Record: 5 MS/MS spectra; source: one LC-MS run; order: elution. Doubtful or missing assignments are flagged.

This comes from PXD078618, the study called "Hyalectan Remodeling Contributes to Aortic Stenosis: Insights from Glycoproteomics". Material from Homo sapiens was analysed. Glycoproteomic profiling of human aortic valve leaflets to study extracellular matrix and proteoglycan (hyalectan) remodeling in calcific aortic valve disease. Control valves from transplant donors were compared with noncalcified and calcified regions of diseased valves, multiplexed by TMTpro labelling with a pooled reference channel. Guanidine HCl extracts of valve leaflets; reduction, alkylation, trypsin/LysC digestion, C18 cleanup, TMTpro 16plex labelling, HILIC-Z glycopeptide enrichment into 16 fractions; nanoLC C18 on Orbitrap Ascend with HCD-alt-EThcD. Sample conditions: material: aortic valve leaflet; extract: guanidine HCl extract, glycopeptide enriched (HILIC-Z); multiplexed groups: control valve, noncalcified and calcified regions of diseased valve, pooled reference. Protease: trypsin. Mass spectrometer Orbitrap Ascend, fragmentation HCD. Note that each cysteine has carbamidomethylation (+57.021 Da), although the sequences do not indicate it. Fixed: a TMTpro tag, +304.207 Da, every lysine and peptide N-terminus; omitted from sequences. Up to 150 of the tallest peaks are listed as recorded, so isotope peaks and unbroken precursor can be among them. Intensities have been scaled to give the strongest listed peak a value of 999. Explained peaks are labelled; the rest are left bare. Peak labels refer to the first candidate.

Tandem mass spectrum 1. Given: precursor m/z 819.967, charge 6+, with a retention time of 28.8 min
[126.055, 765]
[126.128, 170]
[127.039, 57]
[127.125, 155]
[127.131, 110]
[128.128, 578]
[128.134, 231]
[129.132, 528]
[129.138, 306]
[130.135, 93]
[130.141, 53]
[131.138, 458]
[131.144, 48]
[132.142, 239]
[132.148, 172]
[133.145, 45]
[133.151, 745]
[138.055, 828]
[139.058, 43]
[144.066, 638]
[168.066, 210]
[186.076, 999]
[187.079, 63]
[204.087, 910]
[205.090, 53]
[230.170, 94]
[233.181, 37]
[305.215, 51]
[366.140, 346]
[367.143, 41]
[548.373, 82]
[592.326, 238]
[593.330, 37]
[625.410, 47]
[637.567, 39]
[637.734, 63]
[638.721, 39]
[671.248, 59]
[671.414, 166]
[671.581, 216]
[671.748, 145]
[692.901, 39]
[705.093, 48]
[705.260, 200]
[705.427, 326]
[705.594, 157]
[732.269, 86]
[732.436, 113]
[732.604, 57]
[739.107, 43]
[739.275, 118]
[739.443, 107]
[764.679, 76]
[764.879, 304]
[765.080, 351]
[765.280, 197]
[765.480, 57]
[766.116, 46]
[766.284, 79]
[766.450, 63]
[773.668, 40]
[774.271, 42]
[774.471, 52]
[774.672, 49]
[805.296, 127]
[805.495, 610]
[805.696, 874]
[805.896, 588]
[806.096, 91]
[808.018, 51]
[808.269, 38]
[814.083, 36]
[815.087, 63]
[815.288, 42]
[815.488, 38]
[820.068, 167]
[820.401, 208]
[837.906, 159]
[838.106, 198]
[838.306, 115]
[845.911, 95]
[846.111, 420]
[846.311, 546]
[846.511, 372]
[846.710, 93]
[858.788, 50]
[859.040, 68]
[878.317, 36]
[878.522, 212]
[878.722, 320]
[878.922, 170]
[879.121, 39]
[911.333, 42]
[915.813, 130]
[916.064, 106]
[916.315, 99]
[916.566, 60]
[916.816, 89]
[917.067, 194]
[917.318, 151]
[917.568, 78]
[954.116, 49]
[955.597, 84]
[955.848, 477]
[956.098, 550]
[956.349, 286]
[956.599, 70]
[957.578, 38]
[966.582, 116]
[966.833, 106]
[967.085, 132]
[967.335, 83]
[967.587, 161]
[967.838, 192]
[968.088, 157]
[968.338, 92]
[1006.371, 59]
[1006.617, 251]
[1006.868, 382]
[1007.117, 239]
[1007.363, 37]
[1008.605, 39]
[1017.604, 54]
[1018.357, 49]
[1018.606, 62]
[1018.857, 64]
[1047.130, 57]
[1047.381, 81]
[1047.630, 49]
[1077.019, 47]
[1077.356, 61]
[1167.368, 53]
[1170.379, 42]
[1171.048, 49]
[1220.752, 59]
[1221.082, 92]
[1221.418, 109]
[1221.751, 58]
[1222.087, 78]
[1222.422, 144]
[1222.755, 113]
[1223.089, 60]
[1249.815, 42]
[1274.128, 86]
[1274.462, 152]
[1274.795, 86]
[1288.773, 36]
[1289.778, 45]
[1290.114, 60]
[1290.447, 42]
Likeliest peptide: no reliable match
Precursor neutral mass: 4913.758 Da

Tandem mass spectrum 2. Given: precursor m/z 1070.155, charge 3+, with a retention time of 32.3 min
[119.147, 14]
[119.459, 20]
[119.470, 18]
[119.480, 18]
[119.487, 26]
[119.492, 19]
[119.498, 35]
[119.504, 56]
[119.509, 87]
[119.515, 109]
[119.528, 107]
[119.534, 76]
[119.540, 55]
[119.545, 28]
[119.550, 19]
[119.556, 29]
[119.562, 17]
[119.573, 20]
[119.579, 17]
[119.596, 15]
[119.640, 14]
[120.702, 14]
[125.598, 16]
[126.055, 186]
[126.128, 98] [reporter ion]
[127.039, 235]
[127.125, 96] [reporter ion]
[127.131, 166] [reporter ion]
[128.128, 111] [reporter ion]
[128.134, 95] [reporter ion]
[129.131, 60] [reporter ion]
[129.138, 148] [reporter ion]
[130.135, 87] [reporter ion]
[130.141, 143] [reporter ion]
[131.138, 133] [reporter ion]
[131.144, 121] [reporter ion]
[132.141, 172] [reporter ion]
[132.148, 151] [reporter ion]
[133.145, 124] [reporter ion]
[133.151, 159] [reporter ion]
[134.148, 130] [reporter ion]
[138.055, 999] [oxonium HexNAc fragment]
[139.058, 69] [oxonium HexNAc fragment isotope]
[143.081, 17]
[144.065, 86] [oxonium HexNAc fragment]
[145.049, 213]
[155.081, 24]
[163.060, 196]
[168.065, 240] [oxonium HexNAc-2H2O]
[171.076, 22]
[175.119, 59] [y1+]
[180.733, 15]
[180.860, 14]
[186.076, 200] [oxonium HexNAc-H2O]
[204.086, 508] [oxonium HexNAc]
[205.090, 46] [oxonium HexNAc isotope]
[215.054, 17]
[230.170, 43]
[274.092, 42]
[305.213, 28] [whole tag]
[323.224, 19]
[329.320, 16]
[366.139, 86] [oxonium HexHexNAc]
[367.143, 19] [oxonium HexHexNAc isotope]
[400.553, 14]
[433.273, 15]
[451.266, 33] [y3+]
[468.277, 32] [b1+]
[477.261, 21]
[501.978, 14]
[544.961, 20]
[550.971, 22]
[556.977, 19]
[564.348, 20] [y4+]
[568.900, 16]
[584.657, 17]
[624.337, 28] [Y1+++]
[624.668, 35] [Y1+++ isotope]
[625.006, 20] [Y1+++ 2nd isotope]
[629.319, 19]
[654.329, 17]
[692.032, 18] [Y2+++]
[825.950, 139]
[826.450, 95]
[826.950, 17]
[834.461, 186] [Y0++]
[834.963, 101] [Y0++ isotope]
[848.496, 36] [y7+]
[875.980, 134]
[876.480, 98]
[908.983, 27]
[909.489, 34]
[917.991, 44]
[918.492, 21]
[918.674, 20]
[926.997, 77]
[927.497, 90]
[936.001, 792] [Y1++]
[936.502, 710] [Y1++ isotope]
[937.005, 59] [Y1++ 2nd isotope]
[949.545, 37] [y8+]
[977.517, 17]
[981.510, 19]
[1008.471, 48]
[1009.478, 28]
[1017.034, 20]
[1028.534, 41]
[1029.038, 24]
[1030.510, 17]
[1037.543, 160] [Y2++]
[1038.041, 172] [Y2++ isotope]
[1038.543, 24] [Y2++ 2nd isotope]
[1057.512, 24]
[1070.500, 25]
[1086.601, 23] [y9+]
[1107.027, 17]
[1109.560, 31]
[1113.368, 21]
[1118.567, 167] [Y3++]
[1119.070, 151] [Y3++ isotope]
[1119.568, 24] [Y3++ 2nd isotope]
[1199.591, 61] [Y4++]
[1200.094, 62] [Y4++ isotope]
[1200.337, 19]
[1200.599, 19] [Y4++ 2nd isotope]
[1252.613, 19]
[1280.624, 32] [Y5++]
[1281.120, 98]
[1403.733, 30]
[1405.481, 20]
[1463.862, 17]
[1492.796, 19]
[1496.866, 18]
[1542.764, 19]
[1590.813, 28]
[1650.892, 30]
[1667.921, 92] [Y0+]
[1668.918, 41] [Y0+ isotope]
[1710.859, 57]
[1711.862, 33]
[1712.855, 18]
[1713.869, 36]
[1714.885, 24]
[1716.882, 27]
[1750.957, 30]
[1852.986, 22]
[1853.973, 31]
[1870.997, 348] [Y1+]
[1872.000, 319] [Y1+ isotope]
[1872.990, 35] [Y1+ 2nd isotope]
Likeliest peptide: YN(HexNAc2Hex7)HTGQVIIYR
Estimated confidence: 90%
Chemical formula: C128[13C]7H215N21[15N]2O65 | Matched intensity: 68% | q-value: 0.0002 | Precursor neutral mass: 3207.443 Da

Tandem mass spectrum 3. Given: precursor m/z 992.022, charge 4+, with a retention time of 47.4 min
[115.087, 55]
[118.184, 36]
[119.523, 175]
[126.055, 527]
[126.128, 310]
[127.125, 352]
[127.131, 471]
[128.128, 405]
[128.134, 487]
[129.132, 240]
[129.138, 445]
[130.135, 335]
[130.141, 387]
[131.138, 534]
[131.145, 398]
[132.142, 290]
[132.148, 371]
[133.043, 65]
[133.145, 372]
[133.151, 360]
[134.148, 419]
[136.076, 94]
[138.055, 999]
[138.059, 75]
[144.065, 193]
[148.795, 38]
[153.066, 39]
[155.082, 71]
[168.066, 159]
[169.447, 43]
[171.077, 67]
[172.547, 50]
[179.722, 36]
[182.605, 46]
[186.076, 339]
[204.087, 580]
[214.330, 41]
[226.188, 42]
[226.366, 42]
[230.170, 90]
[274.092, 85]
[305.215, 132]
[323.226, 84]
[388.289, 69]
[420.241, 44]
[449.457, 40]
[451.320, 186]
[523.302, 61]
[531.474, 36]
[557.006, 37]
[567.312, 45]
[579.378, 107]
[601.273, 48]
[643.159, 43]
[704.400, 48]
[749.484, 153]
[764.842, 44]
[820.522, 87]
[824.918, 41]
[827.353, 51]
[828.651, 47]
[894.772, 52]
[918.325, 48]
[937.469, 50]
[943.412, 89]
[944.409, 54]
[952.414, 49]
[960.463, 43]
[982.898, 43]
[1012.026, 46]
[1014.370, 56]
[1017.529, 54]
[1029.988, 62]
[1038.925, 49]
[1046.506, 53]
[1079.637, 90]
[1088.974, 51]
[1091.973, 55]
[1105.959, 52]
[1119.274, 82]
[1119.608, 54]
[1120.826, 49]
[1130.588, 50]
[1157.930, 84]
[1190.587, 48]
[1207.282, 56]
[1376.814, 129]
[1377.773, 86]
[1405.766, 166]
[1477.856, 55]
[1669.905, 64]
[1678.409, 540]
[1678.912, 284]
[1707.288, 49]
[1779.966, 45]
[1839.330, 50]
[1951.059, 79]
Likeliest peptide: unassigned
Precursor neutral mass: 3964.059 Da

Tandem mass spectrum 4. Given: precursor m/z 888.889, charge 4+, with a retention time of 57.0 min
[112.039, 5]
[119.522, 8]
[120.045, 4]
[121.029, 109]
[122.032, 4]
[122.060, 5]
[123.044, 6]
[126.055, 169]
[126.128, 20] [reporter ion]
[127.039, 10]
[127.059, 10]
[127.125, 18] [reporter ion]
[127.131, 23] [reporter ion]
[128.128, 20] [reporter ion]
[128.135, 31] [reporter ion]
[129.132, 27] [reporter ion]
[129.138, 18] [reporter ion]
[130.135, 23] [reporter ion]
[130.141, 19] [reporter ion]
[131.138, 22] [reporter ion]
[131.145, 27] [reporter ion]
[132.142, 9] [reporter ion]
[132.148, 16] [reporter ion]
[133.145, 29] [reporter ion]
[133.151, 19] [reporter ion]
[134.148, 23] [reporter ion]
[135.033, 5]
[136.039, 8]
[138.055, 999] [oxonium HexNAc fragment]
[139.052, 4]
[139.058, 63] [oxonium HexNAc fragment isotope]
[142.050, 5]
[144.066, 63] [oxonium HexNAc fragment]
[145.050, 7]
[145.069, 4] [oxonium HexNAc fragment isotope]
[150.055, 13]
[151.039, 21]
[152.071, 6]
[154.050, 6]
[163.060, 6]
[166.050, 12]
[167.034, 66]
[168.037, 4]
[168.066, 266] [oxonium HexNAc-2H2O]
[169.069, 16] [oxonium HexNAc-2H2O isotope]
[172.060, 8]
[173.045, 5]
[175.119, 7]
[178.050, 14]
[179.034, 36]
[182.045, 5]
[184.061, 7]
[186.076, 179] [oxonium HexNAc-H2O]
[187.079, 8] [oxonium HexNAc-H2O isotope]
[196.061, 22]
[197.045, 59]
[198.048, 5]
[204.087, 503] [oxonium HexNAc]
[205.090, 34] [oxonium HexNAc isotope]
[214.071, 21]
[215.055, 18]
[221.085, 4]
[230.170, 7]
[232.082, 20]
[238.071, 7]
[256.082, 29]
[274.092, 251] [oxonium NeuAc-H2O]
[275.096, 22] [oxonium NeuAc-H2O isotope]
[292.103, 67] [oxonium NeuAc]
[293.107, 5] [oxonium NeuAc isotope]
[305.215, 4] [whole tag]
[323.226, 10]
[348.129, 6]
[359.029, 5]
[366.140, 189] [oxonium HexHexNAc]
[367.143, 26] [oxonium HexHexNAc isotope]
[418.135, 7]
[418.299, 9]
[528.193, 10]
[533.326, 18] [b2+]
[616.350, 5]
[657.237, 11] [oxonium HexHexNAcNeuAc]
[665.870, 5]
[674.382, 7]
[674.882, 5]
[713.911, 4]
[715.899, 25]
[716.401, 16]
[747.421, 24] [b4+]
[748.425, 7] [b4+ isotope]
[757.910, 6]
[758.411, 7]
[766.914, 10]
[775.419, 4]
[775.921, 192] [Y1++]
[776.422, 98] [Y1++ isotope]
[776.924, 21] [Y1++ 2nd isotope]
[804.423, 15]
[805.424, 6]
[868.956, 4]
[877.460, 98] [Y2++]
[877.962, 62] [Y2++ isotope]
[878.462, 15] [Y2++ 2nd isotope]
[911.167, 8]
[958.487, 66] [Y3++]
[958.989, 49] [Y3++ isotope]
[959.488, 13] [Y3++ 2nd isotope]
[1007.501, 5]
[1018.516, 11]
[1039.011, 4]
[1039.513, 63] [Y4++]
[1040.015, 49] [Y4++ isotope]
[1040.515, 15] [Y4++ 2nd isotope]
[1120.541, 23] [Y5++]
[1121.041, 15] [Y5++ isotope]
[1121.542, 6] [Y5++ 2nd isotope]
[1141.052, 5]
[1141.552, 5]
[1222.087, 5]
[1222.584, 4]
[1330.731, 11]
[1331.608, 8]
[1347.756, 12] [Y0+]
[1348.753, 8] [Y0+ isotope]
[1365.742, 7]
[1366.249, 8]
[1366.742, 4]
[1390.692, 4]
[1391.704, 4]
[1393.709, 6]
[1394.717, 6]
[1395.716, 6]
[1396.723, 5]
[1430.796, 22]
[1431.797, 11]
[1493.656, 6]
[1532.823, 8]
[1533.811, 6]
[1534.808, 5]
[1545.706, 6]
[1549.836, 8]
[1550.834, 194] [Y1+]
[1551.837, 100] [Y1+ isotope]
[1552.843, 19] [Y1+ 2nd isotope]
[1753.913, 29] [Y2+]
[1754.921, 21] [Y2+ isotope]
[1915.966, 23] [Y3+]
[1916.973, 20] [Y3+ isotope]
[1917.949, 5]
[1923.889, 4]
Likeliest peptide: LDVDQALN(HexNAc4Hex5NeuAc2)R
Estimated confidence: 90%
Chemical formula: C135[13C]7H235N21[15N]2O80 | Matched intensity: 79% | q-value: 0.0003 | Precursor neutral mass: 3551.527 Da

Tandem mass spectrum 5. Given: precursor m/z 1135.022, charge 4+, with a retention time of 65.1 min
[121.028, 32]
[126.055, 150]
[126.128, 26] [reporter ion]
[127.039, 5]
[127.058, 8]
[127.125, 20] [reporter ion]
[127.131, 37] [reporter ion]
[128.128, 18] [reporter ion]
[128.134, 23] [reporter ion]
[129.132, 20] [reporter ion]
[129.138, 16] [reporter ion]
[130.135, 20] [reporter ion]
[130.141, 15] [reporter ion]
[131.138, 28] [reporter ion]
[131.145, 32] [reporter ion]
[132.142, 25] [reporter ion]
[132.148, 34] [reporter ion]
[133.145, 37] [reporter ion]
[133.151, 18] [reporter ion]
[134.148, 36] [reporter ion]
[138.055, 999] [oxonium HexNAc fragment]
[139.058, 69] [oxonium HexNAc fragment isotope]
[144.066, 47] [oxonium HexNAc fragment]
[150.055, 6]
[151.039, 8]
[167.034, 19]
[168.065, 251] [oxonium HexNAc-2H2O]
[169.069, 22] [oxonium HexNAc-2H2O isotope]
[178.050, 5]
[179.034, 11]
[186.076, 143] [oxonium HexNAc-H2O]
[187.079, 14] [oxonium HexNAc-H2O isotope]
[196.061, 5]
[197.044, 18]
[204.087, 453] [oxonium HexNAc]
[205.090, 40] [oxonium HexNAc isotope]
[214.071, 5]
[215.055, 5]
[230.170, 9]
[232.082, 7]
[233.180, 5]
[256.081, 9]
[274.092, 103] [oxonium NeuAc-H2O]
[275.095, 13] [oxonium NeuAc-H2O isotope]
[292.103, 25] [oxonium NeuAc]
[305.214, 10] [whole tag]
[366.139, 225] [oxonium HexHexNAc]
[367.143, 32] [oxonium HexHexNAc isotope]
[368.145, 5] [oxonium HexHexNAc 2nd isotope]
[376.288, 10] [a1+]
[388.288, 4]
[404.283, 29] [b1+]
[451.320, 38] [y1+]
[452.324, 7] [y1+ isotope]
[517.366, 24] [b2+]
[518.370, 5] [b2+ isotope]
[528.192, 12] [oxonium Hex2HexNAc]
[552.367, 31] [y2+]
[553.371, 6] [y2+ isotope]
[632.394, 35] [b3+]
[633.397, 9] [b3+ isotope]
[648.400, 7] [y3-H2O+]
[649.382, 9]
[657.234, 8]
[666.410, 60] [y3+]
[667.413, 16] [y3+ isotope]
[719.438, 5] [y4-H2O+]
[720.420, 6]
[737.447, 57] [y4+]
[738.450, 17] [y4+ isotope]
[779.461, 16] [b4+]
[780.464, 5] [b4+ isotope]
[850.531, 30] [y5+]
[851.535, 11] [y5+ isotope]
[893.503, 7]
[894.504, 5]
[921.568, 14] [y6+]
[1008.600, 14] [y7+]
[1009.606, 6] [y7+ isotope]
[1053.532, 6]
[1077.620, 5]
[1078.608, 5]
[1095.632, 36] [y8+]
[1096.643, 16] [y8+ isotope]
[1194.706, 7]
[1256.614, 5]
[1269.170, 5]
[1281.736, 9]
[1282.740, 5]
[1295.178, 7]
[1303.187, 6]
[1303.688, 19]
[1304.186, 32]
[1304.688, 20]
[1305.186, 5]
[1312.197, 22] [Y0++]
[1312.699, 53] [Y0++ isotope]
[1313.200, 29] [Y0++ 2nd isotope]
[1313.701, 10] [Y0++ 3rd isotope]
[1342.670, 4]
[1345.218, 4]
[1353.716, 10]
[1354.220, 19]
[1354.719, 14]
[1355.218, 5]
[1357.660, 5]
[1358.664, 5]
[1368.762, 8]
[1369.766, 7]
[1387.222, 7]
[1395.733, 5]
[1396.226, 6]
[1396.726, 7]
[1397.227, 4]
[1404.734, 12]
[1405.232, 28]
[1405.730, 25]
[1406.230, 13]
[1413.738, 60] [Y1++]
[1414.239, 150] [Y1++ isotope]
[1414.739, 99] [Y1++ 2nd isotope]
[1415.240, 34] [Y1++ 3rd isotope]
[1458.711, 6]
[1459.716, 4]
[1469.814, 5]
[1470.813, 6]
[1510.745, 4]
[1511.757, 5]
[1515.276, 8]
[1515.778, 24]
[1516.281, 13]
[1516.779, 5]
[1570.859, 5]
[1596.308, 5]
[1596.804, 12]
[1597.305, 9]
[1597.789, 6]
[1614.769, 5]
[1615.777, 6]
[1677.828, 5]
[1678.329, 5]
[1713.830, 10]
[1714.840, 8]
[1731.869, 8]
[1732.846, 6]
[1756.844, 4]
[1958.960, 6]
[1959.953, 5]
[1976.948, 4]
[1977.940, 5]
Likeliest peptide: VIDFN(HexNAc4Hex5NeuAc1)CTTSSVSSALANTK
Estimated confidence: 90%
Chemical formula: C173[13C]14H308N30[15N]4O91S | Matched intensity: 82% | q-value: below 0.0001 | Precursor neutral mass: 4536.059 Da